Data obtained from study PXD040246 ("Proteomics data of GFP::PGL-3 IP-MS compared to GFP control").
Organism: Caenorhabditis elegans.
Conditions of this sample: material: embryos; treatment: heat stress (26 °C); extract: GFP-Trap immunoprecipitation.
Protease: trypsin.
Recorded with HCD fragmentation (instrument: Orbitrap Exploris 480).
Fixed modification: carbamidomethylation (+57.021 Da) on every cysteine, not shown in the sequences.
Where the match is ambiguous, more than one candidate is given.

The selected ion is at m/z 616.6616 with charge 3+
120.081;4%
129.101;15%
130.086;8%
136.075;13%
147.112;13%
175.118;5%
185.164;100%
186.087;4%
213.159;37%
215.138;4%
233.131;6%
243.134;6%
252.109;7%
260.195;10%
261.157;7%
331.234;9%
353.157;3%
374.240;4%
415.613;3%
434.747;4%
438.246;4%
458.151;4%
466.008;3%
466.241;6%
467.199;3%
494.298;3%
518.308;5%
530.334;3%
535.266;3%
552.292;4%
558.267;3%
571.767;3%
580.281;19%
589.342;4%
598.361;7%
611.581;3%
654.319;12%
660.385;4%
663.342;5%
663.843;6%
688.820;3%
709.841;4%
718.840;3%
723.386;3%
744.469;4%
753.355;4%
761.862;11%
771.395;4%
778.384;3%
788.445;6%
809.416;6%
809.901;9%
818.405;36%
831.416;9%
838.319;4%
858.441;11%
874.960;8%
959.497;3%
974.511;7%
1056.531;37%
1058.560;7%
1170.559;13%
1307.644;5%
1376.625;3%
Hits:
- VILSQHNPTSNYYALK	0.99
Calculated mass: 1846.9577 Da
Share of listed intensity explained: 69%
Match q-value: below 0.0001
Residues whose order the peaks leave open: S4-Q5, N11-Y12
Fragment matches: y1-H2O 129.101; y1-NH3 130.086; immonium Y 136.075; y1 147.112; a2 185.164; b2 213.159; internal-HN 252.109; y2 260.195; y3 331.234; internal-SQH 353.157; internal-LSQH 466.241; internal-SQHN 467.199; y4 494.298; y11++ 654.319; b6-H2O 660.385; y12-NH3++ 709.841; y13-NH3++ 753.355; y13++ 761.862; y6 771.395; y14-H2O++ 809.416; y14-NH3++ 809.901; y14++ 818.405; y7 858.441; y15++ 874.960; y8 959.497; y9 1056.531; y10 1170.559; y11 1307.644